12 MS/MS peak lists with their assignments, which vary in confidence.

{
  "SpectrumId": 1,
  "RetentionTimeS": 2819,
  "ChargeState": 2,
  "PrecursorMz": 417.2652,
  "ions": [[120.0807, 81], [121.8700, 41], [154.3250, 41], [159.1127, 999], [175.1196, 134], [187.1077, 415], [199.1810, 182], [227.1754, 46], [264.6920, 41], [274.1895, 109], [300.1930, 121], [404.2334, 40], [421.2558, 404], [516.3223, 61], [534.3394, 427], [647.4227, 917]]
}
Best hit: VSLLVFR
Posterior probability: 95%
Other candidates: n/a
Matched intensity: 93% | Bond coverage: 4 of 6 | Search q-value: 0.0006 | Source protein: Partitioning defective 3 homolog (PARD3, Q8TEW0)
Fragment annotation:
* 120.0807 = imm F
* 159.1127 = a2
* 175.1196 = y1
* 187.1077 = b2
* 199.1810 = int(LL-CO)
* 227.1754 = int(LL)
* 300.1930 = b3
* 404.2334 = y3-NH3
* 421.2558 = y3
* 534.3394 = y4
* 647.4227 = y5

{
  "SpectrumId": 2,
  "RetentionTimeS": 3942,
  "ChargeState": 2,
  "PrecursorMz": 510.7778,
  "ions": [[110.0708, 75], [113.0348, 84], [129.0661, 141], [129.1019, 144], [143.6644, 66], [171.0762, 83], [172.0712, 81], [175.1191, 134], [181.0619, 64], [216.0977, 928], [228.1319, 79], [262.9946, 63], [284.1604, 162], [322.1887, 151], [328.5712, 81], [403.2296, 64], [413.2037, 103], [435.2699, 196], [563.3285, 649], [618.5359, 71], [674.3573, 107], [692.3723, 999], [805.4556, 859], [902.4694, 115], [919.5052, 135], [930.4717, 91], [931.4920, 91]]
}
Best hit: TNIEQIFR
Posterior probability: 99%
Other candidates: n/a
Matched intensity: 76% | Bond coverage: 7 of 7 | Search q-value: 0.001 | Source protein: Protein SON (SON, P18583)
Fragment annotation:
* 175.1191 = y1
* 216.0977 = b2
* 228.1319 = int(NI)
* 322.1887 = y2
* 403.2296 = y6 2+
* 435.2699 = y3
* 563.3285 = y4
* 674.3573 = y5-H2O
* 692.3723 = y5
* 805.4556 = y6
* 902.4694 = y7-NH3
* 919.5052 = y7

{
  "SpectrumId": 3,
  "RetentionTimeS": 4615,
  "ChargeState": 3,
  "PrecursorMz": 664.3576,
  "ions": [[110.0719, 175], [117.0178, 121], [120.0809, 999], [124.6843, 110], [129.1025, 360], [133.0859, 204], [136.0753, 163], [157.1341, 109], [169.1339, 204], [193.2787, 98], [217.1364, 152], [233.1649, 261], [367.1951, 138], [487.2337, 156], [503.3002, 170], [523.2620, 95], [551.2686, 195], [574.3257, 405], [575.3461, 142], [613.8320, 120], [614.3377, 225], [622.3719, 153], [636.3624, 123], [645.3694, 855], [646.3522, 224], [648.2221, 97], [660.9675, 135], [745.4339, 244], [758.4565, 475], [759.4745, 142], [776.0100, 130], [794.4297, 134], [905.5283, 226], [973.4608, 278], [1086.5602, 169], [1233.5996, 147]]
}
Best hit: IKQDDPFELFIAATNIR
Posterior probability: 90%
Other candidates: n/a
Matched intensity: 48% | Bond coverage: 6 of 16 | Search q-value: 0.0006 | Source protein: RNA cytidine acetyltransferase (NAT10, Q9H0A0)
Fragment annotation:
* 120.0809 = imm F
* 487.2337 = b8 2+
* 503.3002 = y4
* 574.3257 = y5
* 645.3694 = y6
* 758.4565 = y7
* 905.5283 = y8
* 973.4608 = b8
* 1086.5602 = b9
* 1233.5996 = b10

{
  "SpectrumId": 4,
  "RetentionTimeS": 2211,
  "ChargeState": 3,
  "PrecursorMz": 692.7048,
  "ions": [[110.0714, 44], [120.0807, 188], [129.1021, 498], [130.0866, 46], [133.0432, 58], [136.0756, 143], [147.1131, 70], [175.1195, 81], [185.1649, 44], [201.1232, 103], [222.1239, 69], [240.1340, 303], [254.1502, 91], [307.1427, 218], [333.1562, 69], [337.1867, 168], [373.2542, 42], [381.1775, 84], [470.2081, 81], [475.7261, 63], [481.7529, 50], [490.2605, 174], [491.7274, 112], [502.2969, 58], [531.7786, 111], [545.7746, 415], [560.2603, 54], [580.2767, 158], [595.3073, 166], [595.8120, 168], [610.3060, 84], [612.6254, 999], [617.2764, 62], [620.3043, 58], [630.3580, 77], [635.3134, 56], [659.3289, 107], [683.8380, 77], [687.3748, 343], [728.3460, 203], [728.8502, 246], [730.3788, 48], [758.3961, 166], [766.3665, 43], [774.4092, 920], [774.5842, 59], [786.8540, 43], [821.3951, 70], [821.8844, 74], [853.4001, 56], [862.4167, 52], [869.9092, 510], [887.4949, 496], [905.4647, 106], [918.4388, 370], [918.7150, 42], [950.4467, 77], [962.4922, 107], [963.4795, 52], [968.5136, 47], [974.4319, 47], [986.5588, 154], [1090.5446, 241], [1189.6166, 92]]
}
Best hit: LDGHHVVFGQVISGQEVVR
Posterior probability: 99%
Other candidates: n/a
Matched intensity: 42% | Bond coverage: 13 of 18 | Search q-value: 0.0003 | Source protein: Peptidyl-prolyl cis-trans isomerase G (PPIG, Q13427)
Fragment annotation:
* 110.0714 = imm H
* 120.0807 = imm F
* 175.1195 = y1
* 201.1232 = a2
* 333.1562 = int(FGQ)
* 373.2542 = y3
* 481.7529 = b9 2+
* 502.2969 = y4
* 545.7746 = b10 2+
* 560.2603 = b5
* 595.3073 = b11 2+
* 595.8120 = b11 2+ 13C
* 630.3580 = y5
* 659.3289 = b6
* 687.3748 = y6
* 758.3961 = b7
* 774.4092 = y7
* 887.4949 = y8
* 905.4647 = b8
* 962.4922 = b9
* 986.5588 = y9
* 1090.5446 = b10
* 1189.6166 = b11

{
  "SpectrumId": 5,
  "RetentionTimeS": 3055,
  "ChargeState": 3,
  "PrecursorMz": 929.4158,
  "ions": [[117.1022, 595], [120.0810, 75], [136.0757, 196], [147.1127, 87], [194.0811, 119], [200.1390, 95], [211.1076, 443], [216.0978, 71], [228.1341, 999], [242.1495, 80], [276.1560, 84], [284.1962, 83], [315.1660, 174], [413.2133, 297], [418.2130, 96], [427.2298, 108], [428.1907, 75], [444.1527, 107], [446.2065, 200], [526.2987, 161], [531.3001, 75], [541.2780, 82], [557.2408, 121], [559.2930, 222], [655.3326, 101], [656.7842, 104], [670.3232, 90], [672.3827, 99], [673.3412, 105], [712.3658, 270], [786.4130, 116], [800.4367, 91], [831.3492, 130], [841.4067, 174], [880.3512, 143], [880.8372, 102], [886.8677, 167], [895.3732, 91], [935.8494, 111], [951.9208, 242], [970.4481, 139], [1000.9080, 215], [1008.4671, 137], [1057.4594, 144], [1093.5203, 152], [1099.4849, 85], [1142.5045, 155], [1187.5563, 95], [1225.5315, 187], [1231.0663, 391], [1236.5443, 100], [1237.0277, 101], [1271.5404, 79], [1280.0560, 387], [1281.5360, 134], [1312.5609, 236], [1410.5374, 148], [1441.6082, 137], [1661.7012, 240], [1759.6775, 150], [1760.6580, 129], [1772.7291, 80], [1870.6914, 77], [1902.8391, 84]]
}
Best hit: VQSGMGLILQGYESGS(+79.97)EEEGEIHEK
Posterior probability: 90%
Other candidates: VQSGMGLILQGYES(+79.97)GSEEEGEIHEK - 10%
Too few site-determining ions to place the modification firmly.
Matched intensity: 73% | Bond coverage: 16 of 24 | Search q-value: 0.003 | Source protein: Serine/threonine-protein kinase PRP4 homolog (PRP4K, Q13523)
Fragment annotation for the leading candidate:
* 136.0757 = imm Y
* 147.1127 = y1
* 200.1390 = a2
* 211.1076 = b2-NH3
* 216.0978 = int(QS)
* 228.1341 = b2
* 242.1495 = int(LQ)
* 276.1560 = y2
* 284.1962 = int(GLI)
* 315.1660 = b3
* 413.2133 = y3
* 526.2987 = y4
* 655.3326 = y5
* 656.7842 = y12-H3PO4 2+
* 673.3412 = b7
* 712.3658 = y6
* 786.4130 = b8
* 831.3492 = y15-H3PO4 2+
* 841.4067 = y7
* 880.3512 = y15 2+
* 895.3732 = y16-H3PO4 2+
* 935.8494 = y16-NH3 2+
* 951.9208 = y17-H3PO4 2+
* 970.4481 = y8
* 1000.9080 = y17 2+
* 1008.4671 = y18-H3PO4 2+
* 1057.4594 = y18 2+
* 1093.5203 = y20-H3PO4 2+
* 1099.4849 = y9
* 1142.5045 = y20 2+
* 1187.5563 = y22-H3PO4 2+
* 1225.5315 = y11-H3PO4
* 1231.0663 = y23-H3PO4 2+
* 1236.5443 = y22 2+
* 1271.5404 = y23-NH3 2+
* 1280.0560 = y23 2+
* 1312.5609 = y12-H3PO4
* 1410.5374 = y12
* 1441.6082 = y13-H3PO4
* 1661.7012 = y15-H3PO4
* 1759.6775 = y15
* 1870.6914 = y16-NH3
* 1902.8391 = y17-H3PO4

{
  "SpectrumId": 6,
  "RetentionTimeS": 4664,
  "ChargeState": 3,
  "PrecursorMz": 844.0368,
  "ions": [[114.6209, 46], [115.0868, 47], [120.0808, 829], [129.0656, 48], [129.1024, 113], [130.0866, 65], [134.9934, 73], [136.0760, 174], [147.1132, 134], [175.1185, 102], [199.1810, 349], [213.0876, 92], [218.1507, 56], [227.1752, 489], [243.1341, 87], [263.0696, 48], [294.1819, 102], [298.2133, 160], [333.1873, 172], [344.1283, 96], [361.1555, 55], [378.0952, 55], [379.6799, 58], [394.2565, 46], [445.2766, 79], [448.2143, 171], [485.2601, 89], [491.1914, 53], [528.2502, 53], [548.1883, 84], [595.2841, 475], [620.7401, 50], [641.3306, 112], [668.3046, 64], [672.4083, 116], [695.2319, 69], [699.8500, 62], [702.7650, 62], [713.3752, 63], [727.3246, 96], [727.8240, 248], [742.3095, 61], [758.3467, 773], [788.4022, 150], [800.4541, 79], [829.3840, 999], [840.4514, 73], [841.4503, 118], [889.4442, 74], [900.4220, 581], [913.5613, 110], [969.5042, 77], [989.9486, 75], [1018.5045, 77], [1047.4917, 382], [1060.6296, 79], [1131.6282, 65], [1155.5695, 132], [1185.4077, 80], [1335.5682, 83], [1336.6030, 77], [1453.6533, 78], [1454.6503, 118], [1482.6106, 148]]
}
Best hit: LLAPDMFTESDDM(+15.99)FAAYFDSAR isolated at M+1
Posterior probability: 99%
Other candidates: n/a
Matched intensity: 67% | Bond coverage: 15 of 21 | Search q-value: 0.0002 | Source protein: Serine/threonine-protein kinase PRP4 homolog (PRP4K, Q13523)
Fragment annotation:
* 120.0808 = imm F
* 136.0760 = imm Y
* 175.1185 = y1
* 199.1810 = a2
* 213.0876 = int(PD)
* 227.1752 = b2
* 263.0696 = int(DM(+15.99))
* 298.2133 = b3
* 333.1873 = y3
* 344.1283 = int(PDM)
* 378.0952 = int(DDM(+15.99))
* 379.6799 = y6 2+
* 448.2143 = y4
* 595.2841 = y5
* 641.3306 = b6
* 758.3467 = y6
* 788.4022 = b7
* 829.3840 = y7
* 889.4442 = b8
* 900.4220 = y8
* 1018.5045 = b9
* 1047.4917 = y9
* 1335.5682 = b12
* 1482.6106 = b13

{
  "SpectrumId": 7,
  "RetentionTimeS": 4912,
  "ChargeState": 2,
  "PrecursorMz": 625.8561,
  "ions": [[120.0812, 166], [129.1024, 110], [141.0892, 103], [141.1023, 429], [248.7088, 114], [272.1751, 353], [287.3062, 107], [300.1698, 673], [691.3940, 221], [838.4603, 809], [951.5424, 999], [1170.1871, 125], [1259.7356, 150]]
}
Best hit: LWIFQQLFR
Posterior probability: 85%
Other candidates: n/a
Matched intensity: 74% | Bond coverage: 3 of 8 | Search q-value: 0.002 | Source protein: pre-rRNA 2'-O-ribose RNA methyltransferase FTSJ3 (FTSJ3, Q8IY81)
Fragment annotation:
* 120.0812 = imm F
* 272.1751 = a2
* 300.1698 = b2
* 691.3940 = y5
* 838.4603 = y6
* 951.5424 = y7

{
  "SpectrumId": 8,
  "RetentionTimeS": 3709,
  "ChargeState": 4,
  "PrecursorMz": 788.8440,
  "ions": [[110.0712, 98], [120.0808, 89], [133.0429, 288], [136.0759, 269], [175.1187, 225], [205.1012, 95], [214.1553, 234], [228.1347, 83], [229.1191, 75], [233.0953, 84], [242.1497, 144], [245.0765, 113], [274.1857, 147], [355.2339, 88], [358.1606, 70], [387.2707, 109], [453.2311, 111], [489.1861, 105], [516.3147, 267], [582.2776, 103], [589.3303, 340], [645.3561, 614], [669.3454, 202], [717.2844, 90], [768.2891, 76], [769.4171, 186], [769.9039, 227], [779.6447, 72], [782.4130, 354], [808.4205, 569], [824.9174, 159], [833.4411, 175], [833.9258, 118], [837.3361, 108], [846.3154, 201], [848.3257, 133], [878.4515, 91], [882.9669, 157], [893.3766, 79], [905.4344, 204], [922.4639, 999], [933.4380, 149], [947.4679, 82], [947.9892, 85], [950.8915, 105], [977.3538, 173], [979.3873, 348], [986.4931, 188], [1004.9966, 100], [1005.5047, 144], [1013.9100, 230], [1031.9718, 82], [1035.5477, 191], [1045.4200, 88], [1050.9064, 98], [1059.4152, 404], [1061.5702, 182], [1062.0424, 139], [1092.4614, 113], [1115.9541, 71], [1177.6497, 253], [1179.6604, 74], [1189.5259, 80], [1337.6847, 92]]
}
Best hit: MTEEEVEM(+15.99)LVAGHEDSN(-17.03)GC(+57.02)INYEELVR
Posterior probability: 25%
Other candidates: M(+15.99)TEEEVEMLVAGHEDSN(-17.03)GC(+57.02)INYEELVR - 5%
Too few site-determining ions to place the modification firmly.
Fragment annotation for the leading candidate:
* 110.0712 = imm H
* 133.0429 = imm C(cam)
* 136.0759 = imm Y
* 175.1187 = y1
* 205.1012 = a2
* 228.1347 = int(IN)
* 229.1191 = int(EV)
* 233.0953 = b2
* 245.0765 = int(ED)
* 274.1857 = y2
* 358.1606 = int(EEV)
* 387.2707 = y3
* 489.1861 = int(TEEE)
* 516.3147 = y4
* 645.3561 = y5
* 808.4205 = y6
* 848.3257 = b7
* 893.3766 = b16-H2O 2+
* 905.4344 = y7-NH3
* 922.4639 = y7
* 950.8915 = b17 2+
* 977.3538 = b8-H2O
* 979.3873 = b18 2+
* 1035.5477 = y8
* 1050.9064 = b19-NH3 2+
* 1059.4152 = b19 2+
* 1115.9541 = b20 2+

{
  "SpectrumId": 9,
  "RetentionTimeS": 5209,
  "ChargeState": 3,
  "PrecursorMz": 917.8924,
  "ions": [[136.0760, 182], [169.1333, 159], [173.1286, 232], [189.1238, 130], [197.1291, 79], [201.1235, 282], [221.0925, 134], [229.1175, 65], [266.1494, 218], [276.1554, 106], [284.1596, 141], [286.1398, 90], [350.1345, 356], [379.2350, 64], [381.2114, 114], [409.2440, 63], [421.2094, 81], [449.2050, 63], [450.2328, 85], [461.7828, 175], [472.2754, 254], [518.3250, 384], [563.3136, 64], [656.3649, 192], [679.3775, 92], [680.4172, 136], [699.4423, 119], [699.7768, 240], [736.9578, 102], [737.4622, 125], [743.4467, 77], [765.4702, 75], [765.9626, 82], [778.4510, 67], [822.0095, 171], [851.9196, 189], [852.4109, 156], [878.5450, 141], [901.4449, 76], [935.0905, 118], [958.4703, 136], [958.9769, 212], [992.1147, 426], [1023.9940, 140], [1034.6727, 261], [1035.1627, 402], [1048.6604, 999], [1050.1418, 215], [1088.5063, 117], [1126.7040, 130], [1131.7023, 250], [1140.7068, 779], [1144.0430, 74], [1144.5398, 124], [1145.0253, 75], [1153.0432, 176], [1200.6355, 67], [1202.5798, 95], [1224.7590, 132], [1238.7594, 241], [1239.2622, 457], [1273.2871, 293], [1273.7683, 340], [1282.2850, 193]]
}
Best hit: RRPLSQLALPQVLGLILNLPSPVSLG
Posterior probability: 99%
Other candidates: n/a
Matched intensity: 61% | Bond coverage: 13 of 25 | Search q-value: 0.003 | Source protein: Josephin-2 (JOSD2, Q8TAC2)
Fragment annotation:
* 169.1333 = int(PV-CO)
* 173.1286 = int(LS-CO)
* 189.1238 = y2
* 197.1291 = int(PV)
* 201.1235 = int(LS)
* 266.1494 = int(SPV-H2O)
* 276.1554 = y3
* 284.1596 = int(SPV)
* 381.2114 = int(PSPV)
* 461.7828 = b8 2+
* 472.2754 = y5
* 518.3250 = b9 2+
* 656.3649 = y7
* 680.4172 = b12 2+
* 736.9578 = b13 2+
* 737.4622 = b13 2+ 13C
* 765.4702 = b14 2+
* 822.0095 = b15 2+
* 878.5450 = b16 2+
* 935.0905 = b17 2+
* 992.1147 = b18 2+
* 1048.6604 = b19 2+
* 1131.7023 = b21-H2O 2+
* 1140.7068 = b21 2+
* 1238.7594 = b23 2+
* 1239.2622 = b23 2+ 13C
* 1273.2871 = b24-H2O 2+
* 1273.7683 = b24-NH3 2+
* 1282.2850 = b24 2+

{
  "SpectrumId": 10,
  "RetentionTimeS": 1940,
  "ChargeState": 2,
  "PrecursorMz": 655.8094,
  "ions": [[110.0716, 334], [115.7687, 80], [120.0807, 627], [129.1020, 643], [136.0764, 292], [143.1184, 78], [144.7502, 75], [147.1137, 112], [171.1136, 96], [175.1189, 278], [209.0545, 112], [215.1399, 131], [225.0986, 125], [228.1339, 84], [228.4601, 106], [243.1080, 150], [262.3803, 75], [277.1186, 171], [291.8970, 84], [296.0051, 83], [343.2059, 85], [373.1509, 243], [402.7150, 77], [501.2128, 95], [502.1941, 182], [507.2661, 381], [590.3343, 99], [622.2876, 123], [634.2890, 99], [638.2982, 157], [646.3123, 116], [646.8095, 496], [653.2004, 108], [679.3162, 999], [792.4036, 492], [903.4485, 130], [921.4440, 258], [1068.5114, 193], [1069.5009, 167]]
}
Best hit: QNFEIGN(+0.98)NFAR
Posterior probability: 95%
Other candidates: n/a
Matched intensity: 61% | Bond coverage: 7 of 10 | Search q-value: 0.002 | Source protein: Dedicator of cytokinesis protein 7 (DOCK7, Q96N67)
Fragment annotation:
* 120.0807 = imm F
* 143.1184 = int(IG-CO)
* 171.1136 = int(IG)
* 175.1189 = y1
* 225.0986 = b2-H2O
* 243.1080 = b2
* 277.1186 = int(FE)
* 373.1509 = b3-NH3
* 501.2128 = b4-H2O
* 502.1941 = b4-NH3
* 507.2661 = y4
* 622.2876 = y5
* 646.8095 = p-H2O 2+
* 679.3162 = y6
* 792.4036 = y7
* 921.4440 = y8
* 1068.5114 = y9

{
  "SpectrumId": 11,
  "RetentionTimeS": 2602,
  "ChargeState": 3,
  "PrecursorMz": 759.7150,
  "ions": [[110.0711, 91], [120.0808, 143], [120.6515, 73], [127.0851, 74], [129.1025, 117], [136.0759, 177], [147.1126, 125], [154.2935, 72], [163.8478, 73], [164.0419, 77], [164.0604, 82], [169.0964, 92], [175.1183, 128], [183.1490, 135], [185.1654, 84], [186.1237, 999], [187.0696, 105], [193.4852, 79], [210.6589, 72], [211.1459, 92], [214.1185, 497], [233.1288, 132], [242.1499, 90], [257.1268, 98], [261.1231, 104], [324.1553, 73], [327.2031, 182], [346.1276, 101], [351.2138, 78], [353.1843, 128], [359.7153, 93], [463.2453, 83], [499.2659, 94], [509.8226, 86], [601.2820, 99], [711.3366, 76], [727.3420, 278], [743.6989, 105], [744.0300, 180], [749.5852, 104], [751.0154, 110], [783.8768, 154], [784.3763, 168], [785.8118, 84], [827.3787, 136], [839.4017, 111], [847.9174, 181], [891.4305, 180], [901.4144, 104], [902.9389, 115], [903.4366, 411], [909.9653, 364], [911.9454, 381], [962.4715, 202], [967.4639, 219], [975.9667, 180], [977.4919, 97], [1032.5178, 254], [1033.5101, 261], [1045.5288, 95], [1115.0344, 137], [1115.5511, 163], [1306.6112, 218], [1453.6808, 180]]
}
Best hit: NVLQQQLFSQEAADEIC(+57.02)KR
Posterior probability: 99%
Other candidates: n/a
Matched intensity: 57% | Bond coverage: 12 of 18 | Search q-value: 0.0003 | Source protein: Josephin-2 (JOSD2, Q8TAC2)
Fragment annotation:
* 120.0808 = imm F
* 175.1183 = y1
* 186.1237 = a2
* 187.0696 = int(AD)
* 214.1185 = b2
* 242.1499 = int(LQ)
* 257.1268 = int(QQ)
* 327.2031 = b3
* 353.1843 = y5 2+
* 463.2453 = y3
* 601.2820 = y10-H2O 2+
* 727.3420 = y12 2+
* 783.8768 = y13 2+
* 784.3763 = y13 2+ 13C
* 839.4017 = y14-NH3 2+
* 847.9174 = y14 2+
* 891.4305 = y7
* 902.9389 = y15-H2O 2+
* 903.4366 = y15-NH3 2+
* 911.9454 = y15 2+
* 962.4715 = y8
* 967.4639 = y16-NH3 2+
* 975.9667 = y16 2+
* 1032.5178 = y17 2+
* 1306.6112 = y11
* 1453.6808 = y12

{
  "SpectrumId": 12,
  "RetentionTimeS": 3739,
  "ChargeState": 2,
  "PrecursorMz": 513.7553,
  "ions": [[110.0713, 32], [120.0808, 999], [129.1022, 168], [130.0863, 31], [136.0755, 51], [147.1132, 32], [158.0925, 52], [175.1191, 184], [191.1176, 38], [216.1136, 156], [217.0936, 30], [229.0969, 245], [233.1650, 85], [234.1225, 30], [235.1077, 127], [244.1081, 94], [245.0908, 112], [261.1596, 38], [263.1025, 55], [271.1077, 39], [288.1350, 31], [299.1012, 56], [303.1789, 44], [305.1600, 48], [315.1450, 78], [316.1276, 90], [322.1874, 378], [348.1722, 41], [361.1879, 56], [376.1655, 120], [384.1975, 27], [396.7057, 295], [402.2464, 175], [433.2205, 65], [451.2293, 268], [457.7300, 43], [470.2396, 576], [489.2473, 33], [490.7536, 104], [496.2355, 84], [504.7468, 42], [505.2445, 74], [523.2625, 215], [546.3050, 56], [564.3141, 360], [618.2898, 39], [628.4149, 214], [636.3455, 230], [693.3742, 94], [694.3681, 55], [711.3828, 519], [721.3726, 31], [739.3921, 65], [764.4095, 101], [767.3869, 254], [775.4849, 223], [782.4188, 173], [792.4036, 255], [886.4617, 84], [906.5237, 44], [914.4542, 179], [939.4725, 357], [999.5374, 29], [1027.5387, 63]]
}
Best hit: N(-17.03)FAFLEFR
Posterior probability: 75%
Other candidates: n/a
Fragment annotation:
* 120.0808 = imm F
* 158.0925 = y1-NH3
* 175.1191 = y1
* 233.1650 = int(FL-CO)
* 245.0908 = b2
* 261.1596 = int(FL)
* 288.1350 = a3
* 299.1012 = b3-NH3
* 305.1600 = y2-NH3
* 316.1276 = b3
* 322.1874 = y2
* 433.2205 = y3-H2O
* 451.2293 = y3
* 504.7468 = p-H2O 2+
* 505.2445 = p-NH3 2+
* 546.3050 = y4-H2O
* 564.3141 = y4
* 693.3742 = y5-H2O
* 711.3828 = y5
* 764.4095 = y6-H2O
* 782.4188 = y6

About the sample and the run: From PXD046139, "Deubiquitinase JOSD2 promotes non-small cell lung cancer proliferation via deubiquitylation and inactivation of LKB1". The material is from Homo sapiens. Experimental condition: material: cell lysate affinity pull-down. Cleaved with trypsin. Instrument used: Q Exactive Plus. Fragmentation used: HCD.